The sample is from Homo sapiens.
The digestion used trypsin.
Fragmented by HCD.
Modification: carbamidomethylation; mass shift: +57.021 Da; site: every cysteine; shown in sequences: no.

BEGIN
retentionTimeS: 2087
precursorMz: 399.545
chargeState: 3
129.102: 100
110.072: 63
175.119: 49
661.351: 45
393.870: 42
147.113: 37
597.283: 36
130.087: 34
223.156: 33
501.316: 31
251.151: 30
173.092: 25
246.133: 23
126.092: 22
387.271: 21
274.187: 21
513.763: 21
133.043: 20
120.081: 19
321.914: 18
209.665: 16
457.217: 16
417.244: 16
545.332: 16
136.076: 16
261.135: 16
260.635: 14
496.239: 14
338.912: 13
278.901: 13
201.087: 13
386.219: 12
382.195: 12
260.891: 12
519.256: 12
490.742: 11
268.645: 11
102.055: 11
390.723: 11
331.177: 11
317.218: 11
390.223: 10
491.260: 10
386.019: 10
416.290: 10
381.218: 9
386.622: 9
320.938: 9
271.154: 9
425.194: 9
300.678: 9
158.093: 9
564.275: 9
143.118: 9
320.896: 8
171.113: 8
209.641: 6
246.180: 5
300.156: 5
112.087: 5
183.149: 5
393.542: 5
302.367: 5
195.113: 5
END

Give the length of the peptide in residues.
9 residues.

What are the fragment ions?
H immonium: 110.072
y1: 175.119
y5: 661.351
parent-NH3^3: 393.870
y4: 501.316
y3: 387.271
y2: 274.187
y8^2: 513.763
C(cam) immonium: 133.043
y7^2: 457.217
b3-NH3: 382.195
b4-NH3: 519.256
b4^2: 268.645
y5^2: 331.177
b3-H2O: 381.218
y1-NH3: 158.093
a1: 143.118
b1: 171.113
R-NH3 immonium: 112.087
parent-H2O^3: 393.542

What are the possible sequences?
* (ac)-KLDHCNIVR 99%

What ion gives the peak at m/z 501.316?
The ion at m/z 501.316 is y4, corresponding to the last 4 residues (NIVR), charge 1+.